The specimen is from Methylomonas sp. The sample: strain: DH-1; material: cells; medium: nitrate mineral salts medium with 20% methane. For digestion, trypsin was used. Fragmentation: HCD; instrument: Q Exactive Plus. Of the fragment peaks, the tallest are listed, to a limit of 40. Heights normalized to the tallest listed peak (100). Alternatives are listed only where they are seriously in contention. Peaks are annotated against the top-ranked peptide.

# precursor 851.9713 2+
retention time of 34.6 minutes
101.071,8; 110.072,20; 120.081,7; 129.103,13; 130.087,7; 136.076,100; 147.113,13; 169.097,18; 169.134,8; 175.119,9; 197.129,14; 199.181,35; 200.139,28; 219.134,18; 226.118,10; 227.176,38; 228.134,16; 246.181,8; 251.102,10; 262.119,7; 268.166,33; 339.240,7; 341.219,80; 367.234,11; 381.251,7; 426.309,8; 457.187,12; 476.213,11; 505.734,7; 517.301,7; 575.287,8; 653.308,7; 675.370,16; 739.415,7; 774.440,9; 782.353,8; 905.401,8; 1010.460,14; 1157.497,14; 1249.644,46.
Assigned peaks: 147.113 = y1 +K, 246.181 = y2 +V, 517.301 = y5 +GDV, 675.370 = y7 +SA, 774.440 = y8 +V, 1249.644 = y12, 227.176 = b2 +LI, 341.219 = b3 +N, 129.103 = y1-H2O, 130.087 = y1-NH3, 199.181 = a2, 200.139 = IN-CO internal, 228.134 = IN internal, 251.102 = SY internal, 476.213 = PSYQ internal, 575.287 = PSYQV internal, 101.071 = Imm-Q, 136.076 = Imm-Y
Candidate: LINIPSYQVSAGDVVK, 99%
Formula: C77H127N19O24
Calculated monoisotopic mass: 1701.9301 Da
Explained intensity: 64%
Cleavages seen: 8 of 15
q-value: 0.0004
Protein: Small ribosomal subunit protein uS4 (rpsD, A0A177N3G7)
Residues: 129-144
Observed mass: 1701.928 Da
Order not shown by the fragments: P5-Q8, S10-A11, G12-V14